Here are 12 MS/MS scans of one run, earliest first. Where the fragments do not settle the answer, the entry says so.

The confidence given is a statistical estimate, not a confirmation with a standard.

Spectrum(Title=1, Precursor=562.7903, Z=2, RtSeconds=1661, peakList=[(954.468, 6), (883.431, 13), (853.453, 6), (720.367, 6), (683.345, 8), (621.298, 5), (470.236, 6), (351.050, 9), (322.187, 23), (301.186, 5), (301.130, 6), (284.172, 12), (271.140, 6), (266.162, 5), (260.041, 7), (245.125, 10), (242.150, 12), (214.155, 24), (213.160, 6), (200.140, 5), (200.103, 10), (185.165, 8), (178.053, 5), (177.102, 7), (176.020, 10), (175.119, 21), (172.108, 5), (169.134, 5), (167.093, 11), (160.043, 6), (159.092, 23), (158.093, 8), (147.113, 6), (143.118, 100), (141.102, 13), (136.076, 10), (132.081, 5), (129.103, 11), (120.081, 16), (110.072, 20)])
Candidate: [+57.0215]-LAYVSPDFR
Match confidence: high
Formula: C52H77N13O15
Matched intensity: 51%
Cleavages seen: 6 of 8
Interpreted peaks:
imm(F): 120.081
imm(Y): 136.076
a1: 143.118
y1-17: 158.093
y1: 175.119
a2: 214.155
b2: 242.150
y2: 322.187
y5: 621.298
y6: 720.367
y7: 883.431
y8: 954.468

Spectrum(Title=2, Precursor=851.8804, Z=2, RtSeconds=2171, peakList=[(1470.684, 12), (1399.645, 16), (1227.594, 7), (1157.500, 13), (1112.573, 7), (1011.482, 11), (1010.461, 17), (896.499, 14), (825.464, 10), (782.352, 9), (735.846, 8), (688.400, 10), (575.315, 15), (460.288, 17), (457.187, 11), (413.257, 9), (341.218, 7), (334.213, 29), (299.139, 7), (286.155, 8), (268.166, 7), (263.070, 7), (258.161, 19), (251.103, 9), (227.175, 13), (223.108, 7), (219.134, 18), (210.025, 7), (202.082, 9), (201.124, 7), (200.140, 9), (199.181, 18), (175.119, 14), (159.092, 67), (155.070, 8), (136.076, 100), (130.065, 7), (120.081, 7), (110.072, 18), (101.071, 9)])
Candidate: MSTHPVELDM[+15.9949]YYSL as its M+1 isotope
Match confidence: high
Formula: C75H112N16O25S2
Matched intensity: 32%
Cleavages seen: 5 of 13
Interpreted peaks:
imm(H): 110.072
imm(Y): 136.076
y2-18: 201.124
y2: 219.134
b4: 457.187
b7: 782.352
b9: 1010.461
b10: 1157.500

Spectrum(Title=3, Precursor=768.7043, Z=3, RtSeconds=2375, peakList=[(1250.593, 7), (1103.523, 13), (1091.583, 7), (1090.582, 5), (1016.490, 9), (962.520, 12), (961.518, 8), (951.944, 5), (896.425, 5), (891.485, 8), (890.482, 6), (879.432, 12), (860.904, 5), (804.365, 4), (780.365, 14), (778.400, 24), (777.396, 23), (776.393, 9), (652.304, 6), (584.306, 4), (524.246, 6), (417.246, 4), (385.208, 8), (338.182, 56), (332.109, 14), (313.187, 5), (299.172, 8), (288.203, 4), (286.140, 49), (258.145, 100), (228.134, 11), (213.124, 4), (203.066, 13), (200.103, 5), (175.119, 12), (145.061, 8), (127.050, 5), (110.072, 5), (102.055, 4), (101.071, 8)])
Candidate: [+57.0215]-DLVQALNDQFSHVQQADYR
Match confidence: moderate
Close rivals: D[+57.0215]LVQALNDQFSHVQQADYR, very low
These differ only in where the modification sits.
Interpreted peaks, assuming the first:
imm(Q): 101.071
imm(H): 110.072
a1: 145.061
y1: 175.119
int(QA): 200.103
int(VQ): 228.134
a2: 258.145
b2: 286.140
int(VQA): 299.172
int(QAL): 313.187
y2: 338.182
b3: 385.208
y4: 524.246
b5: 584.306
y5: 652.304
y6: 780.365
y13^2: 804.365
y14^2: 860.904
y7: 879.432
y15^2: 896.425
y16-17^2: 951.944
y8: 1016.490
y9: 1103.523
y10: 1250.593

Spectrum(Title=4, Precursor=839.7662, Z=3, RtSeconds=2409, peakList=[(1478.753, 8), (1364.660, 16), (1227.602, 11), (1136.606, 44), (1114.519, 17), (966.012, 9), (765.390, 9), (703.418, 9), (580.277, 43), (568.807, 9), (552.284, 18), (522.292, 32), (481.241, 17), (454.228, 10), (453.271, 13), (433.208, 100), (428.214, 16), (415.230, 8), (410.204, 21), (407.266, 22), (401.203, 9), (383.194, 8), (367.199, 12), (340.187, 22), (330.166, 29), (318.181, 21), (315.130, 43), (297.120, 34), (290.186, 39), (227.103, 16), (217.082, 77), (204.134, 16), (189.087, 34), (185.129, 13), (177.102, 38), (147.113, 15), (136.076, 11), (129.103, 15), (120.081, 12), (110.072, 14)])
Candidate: SELAANPELIIHIYADQGVNYGK as its M+2 isotope
Match confidence: very high
Formula: C113H175N29O36
Matched intensity: 45%
Cleavages seen: 11 of 22
Interpreted peaks:
imm(H): 110.072
y1-18: 129.103
imm(Y): 136.076
y1: 147.113
a2: 189.087
y2: 204.134
b2: 217.082
int(ADQ): 315.130
b3: 330.166
int(PEL): 340.187
y3: 367.199
y7^2: 383.194
b4: 401.203
int(PELI): 453.271
b5-18: 454.228
y4: 481.241
int(PELIIH): 703.418
y7: 765.390
y10: 1114.519
y11: 1227.602
y12: 1364.660

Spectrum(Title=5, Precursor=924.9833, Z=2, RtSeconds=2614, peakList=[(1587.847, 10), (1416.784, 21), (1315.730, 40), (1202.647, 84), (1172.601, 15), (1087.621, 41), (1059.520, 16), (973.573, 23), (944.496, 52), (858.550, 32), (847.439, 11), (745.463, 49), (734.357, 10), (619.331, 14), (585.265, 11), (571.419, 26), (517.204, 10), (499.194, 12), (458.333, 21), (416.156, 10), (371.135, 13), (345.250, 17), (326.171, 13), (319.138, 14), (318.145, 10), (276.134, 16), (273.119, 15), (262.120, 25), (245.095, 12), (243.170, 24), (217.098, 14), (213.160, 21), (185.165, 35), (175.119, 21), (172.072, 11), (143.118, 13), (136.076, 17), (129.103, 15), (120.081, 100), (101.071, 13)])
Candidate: IVSTFQLDPLDLEETK as its M+1 isotope
Match confidence: high
Formula: C83H134N18O29
Matched intensity: 34%
Cleavages seen: 7 of 15
Interpreted peaks:
imm(Q): 101.071
imm(F): 120.081
y1-18: 129.103
a2: 185.165
b2: 213.160
int(LDP): 326.171
y5: 619.331
y6: 734.357
y7: 847.439
y8: 944.496
y9: 1059.520
y10: 1172.601

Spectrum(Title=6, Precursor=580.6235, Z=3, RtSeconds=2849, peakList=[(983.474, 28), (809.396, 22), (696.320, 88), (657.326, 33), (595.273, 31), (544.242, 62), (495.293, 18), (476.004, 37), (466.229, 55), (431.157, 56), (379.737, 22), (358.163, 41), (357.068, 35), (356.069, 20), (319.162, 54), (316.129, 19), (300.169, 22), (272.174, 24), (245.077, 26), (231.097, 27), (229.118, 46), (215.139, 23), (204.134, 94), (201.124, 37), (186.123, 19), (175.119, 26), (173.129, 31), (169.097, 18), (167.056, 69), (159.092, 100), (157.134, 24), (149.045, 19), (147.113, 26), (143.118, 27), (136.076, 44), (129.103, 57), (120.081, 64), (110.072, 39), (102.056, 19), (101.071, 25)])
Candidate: IDEWLVSSLTEFDGK as its M+1 isotope
Match confidence: very high
Formula: C79H119N17O27
Matched intensity: 69%
Cleavages seen: 11 of 14
Protein match: Chaperone protein HtpG (htpG, A0A177NBE1)
Interpreted peaks:
imm(E): 102.056
imm(F): 120.081
y1-18: 129.103
y1: 147.113
imm(W): 159.092
y2-18: 186.123
a2: 201.124
y2: 204.134
int(LT): 215.139
b2: 229.118
int(TE): 231.097
int(DE): 245.077
int(WL-28): 272.174
int(WL): 300.169
int(EW): 316.129
y3: 319.162
b3: 358.163
int(DEW): 431.157
y4: 466.229
b4: 544.242
y5: 595.273
b5: 657.326
y6: 696.320
y9: 983.474

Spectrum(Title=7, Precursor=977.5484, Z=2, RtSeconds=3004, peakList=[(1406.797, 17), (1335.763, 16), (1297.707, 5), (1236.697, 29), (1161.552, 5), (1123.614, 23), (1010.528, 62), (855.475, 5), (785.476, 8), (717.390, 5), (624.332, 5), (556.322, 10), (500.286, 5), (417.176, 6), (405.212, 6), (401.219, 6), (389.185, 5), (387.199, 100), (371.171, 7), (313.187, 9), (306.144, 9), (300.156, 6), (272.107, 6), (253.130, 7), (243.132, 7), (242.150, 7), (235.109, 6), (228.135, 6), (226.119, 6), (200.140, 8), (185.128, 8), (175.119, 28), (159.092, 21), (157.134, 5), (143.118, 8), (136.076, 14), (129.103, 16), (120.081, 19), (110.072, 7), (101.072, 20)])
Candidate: LAQSFAVLLPQLVADPDR as its M+1 isotope
Match confidence: very high
Formula: C89H145N23O26
Matched intensity: 69%
Cleavages seen: 9 of 17
Protein match: Carrier domain-containing protein (A1507_01670, A0A177N4U0)
Interpreted peaks:
imm(Q): 101.072
imm(F): 120.081
a2: 157.134
y1: 175.119
b2: 185.128
int(PQ): 226.119
int(SF): 235.109
int(QL): 242.150
int(SFA): 306.144
b3: 313.187
y3: 387.199
int(SFAV): 405.212
int(PQLVAD): 624.332
b7: 717.390
y9: 1010.528
y10: 1123.614
y11: 1236.697
y12: 1335.763
y13: 1406.797

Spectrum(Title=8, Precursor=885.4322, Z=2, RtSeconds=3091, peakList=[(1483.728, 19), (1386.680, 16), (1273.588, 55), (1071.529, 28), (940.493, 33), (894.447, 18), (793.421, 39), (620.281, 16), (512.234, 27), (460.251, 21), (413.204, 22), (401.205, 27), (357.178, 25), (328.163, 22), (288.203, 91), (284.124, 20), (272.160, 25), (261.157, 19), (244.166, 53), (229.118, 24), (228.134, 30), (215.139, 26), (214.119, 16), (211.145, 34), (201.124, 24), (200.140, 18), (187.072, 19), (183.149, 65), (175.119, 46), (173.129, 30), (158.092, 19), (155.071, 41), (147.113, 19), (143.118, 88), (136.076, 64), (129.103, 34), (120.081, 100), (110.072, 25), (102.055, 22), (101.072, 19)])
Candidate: ADVPLSDMFGYIGDLR as its M+1 isotope
Match confidence: very high
Formula: C79H121N19O25S
Matched intensity: 56%
Cleavages seen: 10 of 15
Interpreted peaks:
imm(F): 120.081
imm(Y): 136.076
y1-17: 158.092
int(LS-28): 173.129
y1: 175.119
int(PL-28): 183.149
b2: 187.072
int(LS): 201.124
int(PL): 211.145
int(DL): 229.118
y2: 288.203
int(PLSD): 413.204
y4: 460.251
y7: 793.421
y8: 940.493
y9: 1071.529
y11: 1273.588
y12: 1386.680
y13: 1483.728

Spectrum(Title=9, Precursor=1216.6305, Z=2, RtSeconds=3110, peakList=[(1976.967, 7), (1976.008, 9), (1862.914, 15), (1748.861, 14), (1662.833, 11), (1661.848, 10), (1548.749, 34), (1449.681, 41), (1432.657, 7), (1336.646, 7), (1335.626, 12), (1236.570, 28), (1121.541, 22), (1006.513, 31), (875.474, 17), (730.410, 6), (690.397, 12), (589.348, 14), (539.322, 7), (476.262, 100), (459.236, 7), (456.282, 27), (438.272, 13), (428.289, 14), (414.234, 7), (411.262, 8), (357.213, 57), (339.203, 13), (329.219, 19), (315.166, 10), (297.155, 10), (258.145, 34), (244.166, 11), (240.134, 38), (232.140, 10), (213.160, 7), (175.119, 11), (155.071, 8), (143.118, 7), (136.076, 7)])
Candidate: GSLVVINSLVNVDDMGQTLPFGR as its M+1 isotope
Match confidence: moderate
Close rivals: GSLVVIN[+0.9840]SLVNVDDMGQTLPFGR, very low
The extra dalton could be deamidation or an isotope peak.
Protein match: FlgO domain-containing protein (A1356_12130, A0A177N9D4)
Interpreted peaks, assuming the first:
y1: 175.119
int(LV): 213.160
y2: 232.140
b3-18: 240.134
b3: 258.145
int(INS-18): 297.155
int(INS): 315.166
a4: 329.219
b4-18: 339.203
b4: 357.213
int(VINS): 414.234
a5: 428.289
b5-18: 438.272
b5: 456.282
y4-17: 459.236
y4: 476.262
y5: 589.348
y6: 690.397
y8: 875.474
y9: 1006.513
y10: 1121.541
y11: 1236.570
y12: 1335.626
y13-17: 1432.657
y13: 1449.681
y14: 1548.749
y15: 1661.848
y16: 1748.861
y17: 1862.914
y18: 1976.008

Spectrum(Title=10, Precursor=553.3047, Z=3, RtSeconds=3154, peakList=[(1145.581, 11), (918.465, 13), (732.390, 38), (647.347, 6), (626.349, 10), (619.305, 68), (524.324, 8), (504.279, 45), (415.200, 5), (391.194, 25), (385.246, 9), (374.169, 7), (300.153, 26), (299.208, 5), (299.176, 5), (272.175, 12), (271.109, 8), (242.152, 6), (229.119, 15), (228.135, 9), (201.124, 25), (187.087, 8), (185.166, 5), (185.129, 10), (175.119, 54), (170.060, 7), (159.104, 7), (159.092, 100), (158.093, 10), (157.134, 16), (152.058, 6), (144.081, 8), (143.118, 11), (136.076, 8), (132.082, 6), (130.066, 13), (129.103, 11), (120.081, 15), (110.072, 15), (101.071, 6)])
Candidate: IADIVGGLWLDITDR as its M+1 isotope
Match confidence: very high
Formula: C75H121N19O23
Matched intensity: 72%
Cleavages seen: 10 of 14
Protein match: Uncharacterized protein (A1356_11930, A0A291IQF7)
Interpreted peaks:
a2: 157.134
y1-17: 158.093
imm(W): 159.092
y1: 175.119
b2: 185.129
int(DI-28): 201.124
int(GGL): 228.135
int(DI): 229.119
b3: 300.153
y3-17: 374.169
y3: 391.194
int(WLD): 415.200
y4: 504.279
y5: 619.305
b7: 626.349
y6: 732.390
y7: 918.465
y10: 1145.581

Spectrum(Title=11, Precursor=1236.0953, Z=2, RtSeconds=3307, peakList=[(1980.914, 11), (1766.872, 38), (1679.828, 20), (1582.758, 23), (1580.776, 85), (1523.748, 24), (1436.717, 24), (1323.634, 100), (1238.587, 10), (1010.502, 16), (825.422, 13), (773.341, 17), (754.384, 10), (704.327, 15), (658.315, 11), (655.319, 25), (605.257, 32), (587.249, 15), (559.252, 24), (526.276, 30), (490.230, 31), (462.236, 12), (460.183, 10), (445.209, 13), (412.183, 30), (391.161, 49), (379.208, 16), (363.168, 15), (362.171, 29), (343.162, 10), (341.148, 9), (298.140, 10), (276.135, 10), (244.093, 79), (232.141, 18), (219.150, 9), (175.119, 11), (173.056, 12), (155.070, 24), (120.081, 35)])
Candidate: DGAFVDVSVGSISPENAAVEFFGR as its M+1 isotope
Match confidence: very high
Formula: C110H164N28O37
Matched intensity: 84%
Cleavages seen: 19 of 23
Interpreted peaks:
imm(F): 120.081
b2: 173.056
y1: 175.119
y2: 232.141
b3: 244.093
int(GAF): 276.135
int(PEN): 341.148
int(FVD): 362.171
a4: 363.168
y3: 379.208
b4: 391.161
int(PENA): 412.183
a5: 462.236
b5: 490.230
y4: 526.276
b6-18: 587.249
b6: 605.257
y5: 655.319
b7: 704.327
y6: 754.384
b8-18: 773.341
y7: 825.422
y9: 1010.502
y12: 1323.634
y13: 1436.717
y14: 1523.748
y15: 1580.776
y16: 1679.828
y17: 1766.872

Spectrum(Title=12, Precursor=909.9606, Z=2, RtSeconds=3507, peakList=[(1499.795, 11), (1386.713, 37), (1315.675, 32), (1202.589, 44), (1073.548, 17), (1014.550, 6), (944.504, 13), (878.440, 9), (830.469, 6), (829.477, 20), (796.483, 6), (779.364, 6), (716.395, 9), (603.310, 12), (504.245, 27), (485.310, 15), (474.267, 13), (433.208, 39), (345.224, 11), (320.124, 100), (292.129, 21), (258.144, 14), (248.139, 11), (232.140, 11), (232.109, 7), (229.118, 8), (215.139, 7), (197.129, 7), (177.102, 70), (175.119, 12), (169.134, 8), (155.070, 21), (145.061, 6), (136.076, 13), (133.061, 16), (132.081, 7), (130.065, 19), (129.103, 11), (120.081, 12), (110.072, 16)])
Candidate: [+57.0215]-FDIAIEEDLLEEIGR
Match confidence: moderate
Interpreted peaks:
imm(F): 120.081
y1: 175.119
a1: 177.102
int(DI): 229.118
y2: 232.140
a2: 292.129
b2: 320.124
y3: 345.224
b3: 433.208
y4: 474.267
b4: 504.245
y5: 603.310
y6: 716.395
y7: 829.477
y8: 944.504
y9: 1073.548
y10: 1202.589
y11: 1315.675
y12: 1386.713
y13: 1499.795

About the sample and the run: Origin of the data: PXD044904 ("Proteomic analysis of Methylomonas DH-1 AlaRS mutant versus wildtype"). organism=Methylomonas sp. Recorded for this sample: strain: DH-1; material: cells; medium: nitrate mineral salts medium with 20% methane. The proteins were cleaved with trypsin. Data were collected with HCD fragmentation on Q Exactive Plus.